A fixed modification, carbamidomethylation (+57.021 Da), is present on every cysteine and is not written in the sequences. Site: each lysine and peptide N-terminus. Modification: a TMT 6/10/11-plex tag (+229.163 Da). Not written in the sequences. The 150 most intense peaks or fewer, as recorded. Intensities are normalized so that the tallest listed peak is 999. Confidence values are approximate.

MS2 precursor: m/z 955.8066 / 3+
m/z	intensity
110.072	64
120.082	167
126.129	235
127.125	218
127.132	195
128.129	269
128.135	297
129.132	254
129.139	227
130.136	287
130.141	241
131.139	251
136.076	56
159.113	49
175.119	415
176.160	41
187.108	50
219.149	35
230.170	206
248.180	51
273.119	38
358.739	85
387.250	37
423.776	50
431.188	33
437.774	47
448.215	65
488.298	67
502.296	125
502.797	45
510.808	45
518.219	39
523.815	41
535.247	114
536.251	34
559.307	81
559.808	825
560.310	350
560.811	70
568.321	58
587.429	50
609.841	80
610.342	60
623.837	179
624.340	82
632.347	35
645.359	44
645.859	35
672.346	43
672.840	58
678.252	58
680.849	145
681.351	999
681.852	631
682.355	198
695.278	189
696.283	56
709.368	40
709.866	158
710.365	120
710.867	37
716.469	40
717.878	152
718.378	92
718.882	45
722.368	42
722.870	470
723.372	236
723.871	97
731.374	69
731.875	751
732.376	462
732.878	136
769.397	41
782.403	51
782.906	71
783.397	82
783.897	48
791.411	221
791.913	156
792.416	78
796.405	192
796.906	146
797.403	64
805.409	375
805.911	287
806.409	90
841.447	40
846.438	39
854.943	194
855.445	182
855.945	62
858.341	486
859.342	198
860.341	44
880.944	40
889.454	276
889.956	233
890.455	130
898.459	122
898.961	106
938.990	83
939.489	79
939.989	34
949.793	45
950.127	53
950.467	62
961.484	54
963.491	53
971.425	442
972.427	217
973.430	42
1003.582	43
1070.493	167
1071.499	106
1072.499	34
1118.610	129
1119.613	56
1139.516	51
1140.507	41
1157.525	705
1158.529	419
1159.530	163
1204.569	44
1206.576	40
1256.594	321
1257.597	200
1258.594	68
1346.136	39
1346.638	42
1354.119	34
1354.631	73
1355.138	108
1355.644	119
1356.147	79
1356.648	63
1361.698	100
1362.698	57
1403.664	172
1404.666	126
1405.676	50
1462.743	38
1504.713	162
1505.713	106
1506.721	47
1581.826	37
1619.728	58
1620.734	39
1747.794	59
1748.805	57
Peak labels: 175.12 y1 +R, 448.22 y4 +GTD, 535.25 y5 +S, 695.28 y6 +C, 858.34 y7 +Y, 971.43 y8 +I, 1070.49 y9 +V, 1157.53 y10 +S, 1256.59 y11 +V, 1403.66 y12 +F, 1504.71 y13 +T, 1619.73 y14 +D, 1747.79 y15 +Q, 587.43 b1 +K, 716.47 b2 +E, 358.74 b2^2+, 387.25 b3^2+ +G, 437.77 b4^2+ +T, 1003.58 b5 +E, 502.30 b5^2+, 1118.61 b6 +D, 559.81 b6^2+, 623.84 b7^2+ +Q, 1361.70 b8 +D, 681.35 b8^2+, 1462.74 b9 +T, 731.88 b9^2+, 805.41 b10^2+ +F, 854.94 b11^2+ +V, 898.46 b12^2+ +S, 273.12 y2-NH3, 431.19 y4-NH3, 518.22 y5-NH3, 678.25 y6-NH3, 1139.52 y10-H2O, 672.35 b8-H2O^2+, 672.84 b8-NH3^2+, 722.87 b9-H2O^2+, 796.41 b10-H2O^2+, 846.44 b11-NH3^2+, 889.45 b12-H2O^2+, 938.99 b13-H2O^2+, 949.79 parent-H2O^3+, 159.11 int VS-CO, 187.11 int VS, 536.25 int VIYC, 120.08 F immonium, 136.08 Y immonium, 230.17 intact tag, 126.13 reporter ion, 127.13 reporter ion, 127.13 reporter ion, 128.13 reporter ion, 128.14 reporter ion, 129.13 reporter ion, 129.14 reporter ion, 130.14 reporter ion, 130.14 reporter ion, 131.14 reporter ion, 502.80 b5^2+ 13C, 560.31 b6^2+ 13C, 560.81 b6^2+ 13C2, 624.34 b7^2+ 13C, 681.85 b8^2+ 13C, 682.36 b8^2+ 13C2, 696.28 y6 13C, 723.37 b9-H2O^2+ 13C, 723.87 b9-H2O^2+ 13C2, 732.38 b9^2+ 13C, 732.88 b9^2+ 13C2, 796.91 b10-H2O^2+ 13C, 797.40 b10-H2O^2+ 13C2, 805.91 b10^2+ 13C, 806.41 b10^2+ 13C2, 855.45 b11^2+ 13C, 855.95 b11^2+ 13C2, 859.34 y7 13C, 860.34 y7 13C2, 889.96 b12-H2O^2+ 13C, 890.46 b12-H2O^2+ 13C2, 898.96 b12^2+ 13C, 939.49 b13-H2O^2+ 13C, 939.99 b13-H2O^2+ 13C2, 950.13 parent-H2O^3+ 13C, 950.47 parent-H2O^3+ 13C2, 972.43 y8 13C, 973.43 y8 13C2, 1071.50 y9 13C, 1072.50 y9 13C2, 1119.61 b6 13C, 1158.53 y10 13C, 1159.53 y10 13C2, 1257.60 y11 13C, 1258.59 y11 13C2, 1362.70 b8 13C, 1404.67 y12 13C, 1405.68 y12 13C2, 1505.71 y13 13C, 1506.72 y13 13C2, 1620.73 y14 13C, 1748.81 y15 13C
Interpretation: KEGTEDQDTFVSVIYCSGTDR [99%]
Mods: only the fixed ones; Theoretical neutral mass: 2864.3904 Da; Intensity explained: 84%; Backbone bonds with an ion: 18 of 20; Species: Rattus norvegicus; Stretches of unproven order: G18-D20

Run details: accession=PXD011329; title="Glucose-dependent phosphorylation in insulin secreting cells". The specimen is from Rattus norvegicus. Sample details: strain: INS-1E; material: cell lysate; medium: Krebs-Ringer bicarbonate HEPES buffer; extract: TiO2 phosphopeptide-enriched; multiplexed conditions: high glucose 16.7 mM and low glucose 2.5 mM at 5, 30 and 60 min. Protease used: trypsin. Instrument for these spectra: LTQ Orbitrap Elite.